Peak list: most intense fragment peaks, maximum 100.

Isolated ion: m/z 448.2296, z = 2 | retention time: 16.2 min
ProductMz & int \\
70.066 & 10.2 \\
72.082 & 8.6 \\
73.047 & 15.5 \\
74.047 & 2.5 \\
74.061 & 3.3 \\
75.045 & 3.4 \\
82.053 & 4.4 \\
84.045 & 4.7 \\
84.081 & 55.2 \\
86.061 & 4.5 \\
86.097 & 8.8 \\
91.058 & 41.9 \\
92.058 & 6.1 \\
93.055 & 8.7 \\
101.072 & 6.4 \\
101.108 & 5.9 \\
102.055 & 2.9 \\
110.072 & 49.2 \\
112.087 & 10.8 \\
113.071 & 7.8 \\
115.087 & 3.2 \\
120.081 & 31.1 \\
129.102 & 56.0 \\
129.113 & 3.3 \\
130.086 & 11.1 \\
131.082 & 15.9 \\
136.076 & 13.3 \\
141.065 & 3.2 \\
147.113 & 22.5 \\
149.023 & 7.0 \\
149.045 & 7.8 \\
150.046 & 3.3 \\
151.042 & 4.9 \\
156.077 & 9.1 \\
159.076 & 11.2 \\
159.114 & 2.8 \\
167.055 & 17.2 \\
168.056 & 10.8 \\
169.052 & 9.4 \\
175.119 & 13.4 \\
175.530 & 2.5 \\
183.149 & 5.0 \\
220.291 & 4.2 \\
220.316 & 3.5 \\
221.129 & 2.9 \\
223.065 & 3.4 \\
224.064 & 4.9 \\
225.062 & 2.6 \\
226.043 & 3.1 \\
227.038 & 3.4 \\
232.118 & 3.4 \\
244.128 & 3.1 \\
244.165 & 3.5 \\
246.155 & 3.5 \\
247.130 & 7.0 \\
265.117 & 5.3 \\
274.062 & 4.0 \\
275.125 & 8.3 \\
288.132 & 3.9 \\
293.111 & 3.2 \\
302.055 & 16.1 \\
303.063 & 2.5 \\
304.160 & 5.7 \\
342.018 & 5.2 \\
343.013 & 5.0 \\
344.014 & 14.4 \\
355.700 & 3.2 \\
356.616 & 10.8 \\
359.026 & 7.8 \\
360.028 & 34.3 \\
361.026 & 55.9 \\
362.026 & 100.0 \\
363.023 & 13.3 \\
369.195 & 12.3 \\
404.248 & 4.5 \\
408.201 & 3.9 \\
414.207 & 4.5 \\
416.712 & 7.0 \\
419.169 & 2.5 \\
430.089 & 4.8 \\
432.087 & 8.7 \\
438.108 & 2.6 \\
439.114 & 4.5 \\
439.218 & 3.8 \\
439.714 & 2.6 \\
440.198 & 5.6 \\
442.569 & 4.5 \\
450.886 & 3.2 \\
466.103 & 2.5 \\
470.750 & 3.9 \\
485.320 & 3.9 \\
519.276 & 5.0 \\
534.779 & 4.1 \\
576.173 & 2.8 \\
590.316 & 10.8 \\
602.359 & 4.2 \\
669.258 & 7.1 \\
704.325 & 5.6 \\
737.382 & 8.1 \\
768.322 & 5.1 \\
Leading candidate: GTFADKEK, 0.90
Modifications: none
Monoisotopic mass: 894.4447 Da
Backbone bonds with an ion: 5 of 7
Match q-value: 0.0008
Protein match: U2 small nuclear ribonucleoprotein B'' (SNRPB2, P08579)
Precursor neutral mass: 894.445 Da
Fragment assignments: Imm-T 74.061, Imm-E-H2O 84.045, Imm-K-NH3 84.081, Imm-K 101.108, Imm-E 102.055, Imm-F 120.081, y1-H2O 129.102, y1-NH3 130.086, a2 131.082, b2-H2O 141.065, y1 147.113, b2 159.076, b3-H2O 288.132, y6(2+) 369.195, y3 404.248, parent-NH3(2+) 439.714, y4 519.276, y5 590.316, y6 737.382

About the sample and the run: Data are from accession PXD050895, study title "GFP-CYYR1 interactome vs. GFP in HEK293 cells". The sample was sourced from Homo sapiens. Sample conditions: strain: HEK293; material: cell lysate; extract: GFP-Trap affinity pull-down. The protein sample was treated with trypsin for digestion. Run on Q Exactive HF-X, fragmented with HCD.